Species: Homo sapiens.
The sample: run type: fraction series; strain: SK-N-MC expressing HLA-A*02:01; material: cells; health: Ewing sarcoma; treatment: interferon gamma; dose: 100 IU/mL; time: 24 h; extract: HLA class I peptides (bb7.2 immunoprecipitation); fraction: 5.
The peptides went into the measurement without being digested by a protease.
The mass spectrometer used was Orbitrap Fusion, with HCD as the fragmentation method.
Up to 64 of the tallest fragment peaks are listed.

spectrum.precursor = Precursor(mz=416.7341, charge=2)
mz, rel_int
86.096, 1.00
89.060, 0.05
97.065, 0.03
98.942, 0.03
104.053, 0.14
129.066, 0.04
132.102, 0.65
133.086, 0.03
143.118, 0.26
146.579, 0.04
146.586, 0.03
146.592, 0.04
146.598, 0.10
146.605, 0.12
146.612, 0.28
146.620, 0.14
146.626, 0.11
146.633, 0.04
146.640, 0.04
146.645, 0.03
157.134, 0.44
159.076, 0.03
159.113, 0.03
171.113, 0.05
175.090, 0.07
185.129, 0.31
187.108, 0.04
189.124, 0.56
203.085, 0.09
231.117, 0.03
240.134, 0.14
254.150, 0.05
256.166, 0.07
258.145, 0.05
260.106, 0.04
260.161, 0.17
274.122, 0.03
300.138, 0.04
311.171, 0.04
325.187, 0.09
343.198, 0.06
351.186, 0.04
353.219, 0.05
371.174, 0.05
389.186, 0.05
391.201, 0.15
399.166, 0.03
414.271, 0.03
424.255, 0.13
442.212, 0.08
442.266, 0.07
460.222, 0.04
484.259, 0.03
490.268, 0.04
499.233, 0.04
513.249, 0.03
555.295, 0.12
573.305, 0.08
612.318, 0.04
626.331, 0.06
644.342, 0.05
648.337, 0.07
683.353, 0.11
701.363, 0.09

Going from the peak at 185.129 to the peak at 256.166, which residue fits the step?
For a gap of 71.037, the match is alanine (A), with residue mass 71.037.

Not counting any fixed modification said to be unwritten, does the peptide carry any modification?
None.

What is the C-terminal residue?
Leucine or isoleucine (L/I)

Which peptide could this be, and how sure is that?
ALASVMAGL (prob. 99%)

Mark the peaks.
132.102 -> y1 +L | 189.124 -> y2 +G | 260.161 -> y3 +A | 391.201 -> y4 +M | 490.268 -> y5 +V | 648.337 -> y7 +AS | 185.129 -> b2 +AL | 256.166 -> b3 +A | 343.198 -> b4 +S | 442.266 -> b5 +V | 573.305 -> b6 +M | 644.342 -> b7 +A | 701.363 -> b8 +G | 171.113 -> y2-H2O | 325.187 -> b4-H2O | 424.255 -> b5-H2O | 555.295 -> b6-H2O | 626.331 -> b7-H2O | 683.353 -> b8-H2O | 157.134 -> a2 | 414.271 -> a5 | 129.066 -> internal AG | 159.076 -> internal AS | 159.113 -> internal SV-CO | 175.090 -> internal MA-CO | 187.108 -> internal SV | 203.085 -> internal MA | 231.117 -> internal VM | 240.134 -> internal ASV-H2O | 258.145 -> internal ASV | 260.106 -> internal MAG | 389.186 -> internal ASVM | 86.096 -> immonium L/I | 104.053 -> immonium M

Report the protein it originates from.
Cationic amino acid transporter 2 (SLC7A2, P52569), residues 76 to 84.

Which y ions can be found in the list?
y1, y2, y3, y4, y5 and y7.